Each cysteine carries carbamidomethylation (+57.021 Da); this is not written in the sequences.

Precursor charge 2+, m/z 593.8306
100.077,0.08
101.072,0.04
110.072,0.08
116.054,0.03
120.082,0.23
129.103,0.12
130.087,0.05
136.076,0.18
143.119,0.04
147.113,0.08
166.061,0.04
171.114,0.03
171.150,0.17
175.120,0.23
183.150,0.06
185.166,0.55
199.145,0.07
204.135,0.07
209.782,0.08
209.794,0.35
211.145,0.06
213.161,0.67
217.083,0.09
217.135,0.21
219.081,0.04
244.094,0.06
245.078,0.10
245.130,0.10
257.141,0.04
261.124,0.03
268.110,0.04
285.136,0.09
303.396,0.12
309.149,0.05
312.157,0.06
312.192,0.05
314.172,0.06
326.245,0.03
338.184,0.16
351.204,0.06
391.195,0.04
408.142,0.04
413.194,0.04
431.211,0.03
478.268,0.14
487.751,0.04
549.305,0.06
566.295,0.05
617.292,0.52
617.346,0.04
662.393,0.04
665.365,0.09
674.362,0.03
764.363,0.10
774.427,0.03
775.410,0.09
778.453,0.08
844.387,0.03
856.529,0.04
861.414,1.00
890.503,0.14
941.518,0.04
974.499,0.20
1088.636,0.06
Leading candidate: VILPFPETDR (99%)
Modifications: none | Calculated monoisotopic mass: 1185.6394 Da | Precursor mass error: +6.1 ppm | Share of listed intensity explained: 57% | Cleavages seen: 6 of 9 | Source protein: RH49330p (Sccpdh2, Q9VG81) | Protein's organism: Drosophila melanogaster | Precursor neutral mass: 1185.647 Da | Order not shown by the fragments: V1-I2, P6-E7, T8-D9
What each peak is:
  120.082 F immonium
  175.120 y1
  183.150 int LP-CO
  185.166 a2
  211.145 int LP
  213.161 b2
  217.083 int TD
  217.135 int PF-CO
  245.130 int PF
  309.149 y5^2
  326.245 b3
  391.195 y3
  431.211 y7^2
  487.751 y8^2
  617.292 y5
  764.363 y6
  778.453 b7-H2O
  844.387 y7-NH3
  861.414 y7
  974.499 y8
Likely interfering peptide: DEYLVLDYR/2 at m/z 593.30, with b2 245.078, y2 338.184, b3 408.142, y4 566.295, y5 665.365, y7 941.518

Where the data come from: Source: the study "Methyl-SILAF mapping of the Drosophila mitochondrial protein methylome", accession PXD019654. The analysed material came from Drosophila melanogaster. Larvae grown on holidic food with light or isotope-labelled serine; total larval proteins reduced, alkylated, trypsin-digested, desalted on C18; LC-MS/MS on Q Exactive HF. Digested with trypsin. The method of fragmentation was HCD.